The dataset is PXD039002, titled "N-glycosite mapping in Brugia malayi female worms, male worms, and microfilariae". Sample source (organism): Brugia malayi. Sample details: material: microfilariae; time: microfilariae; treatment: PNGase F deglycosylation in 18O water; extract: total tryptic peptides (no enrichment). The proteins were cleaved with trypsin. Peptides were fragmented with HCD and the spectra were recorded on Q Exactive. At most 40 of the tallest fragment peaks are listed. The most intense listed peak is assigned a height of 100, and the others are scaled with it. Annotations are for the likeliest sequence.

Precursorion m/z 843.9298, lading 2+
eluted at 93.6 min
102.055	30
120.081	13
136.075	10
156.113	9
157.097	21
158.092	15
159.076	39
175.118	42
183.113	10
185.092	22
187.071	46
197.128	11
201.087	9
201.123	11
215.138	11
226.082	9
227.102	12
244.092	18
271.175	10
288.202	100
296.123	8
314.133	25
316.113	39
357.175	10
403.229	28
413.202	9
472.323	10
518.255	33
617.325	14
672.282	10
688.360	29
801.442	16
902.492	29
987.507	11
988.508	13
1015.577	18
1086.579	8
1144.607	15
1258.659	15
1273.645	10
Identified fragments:
102.06 → Imm-E
158.09 → y(1)-NH3+
159.08 → a(2)+
175.12 → y(1)+
187.07 → b(2)+
197.13 → LT-H2O internal
201.09 → AE internal
215.14 → LT internal
226.08 → NE-H2O internal
244.09 → NE internal
271.18 → y(2)-NH3+
288.20 → y(2)+
316.11 → b(3)+
357.18 → EIN internal
403.23 → y(3)+
518.26 → y(4)+
617.33 → y(5)+
672.28 → b(6)+
688.36 → y(6)+
801.44 → y(7)+
902.49 → y(8)+
1015.58 → y(9)+
1144.61 → y(10)+
1258.66 → y(11)+
Best hit: DAEINELTIAVN[Deamidated]DLR
ID confidence: 99%
Formula: C71H119N19O28
Calculated mass: 1685.8472 Da
Cleavages seen: 13 of 14
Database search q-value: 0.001
Protein's organism: Brugia malayi
Observed mass: 1685.845 Da
Stretches of unproven order: D1-A2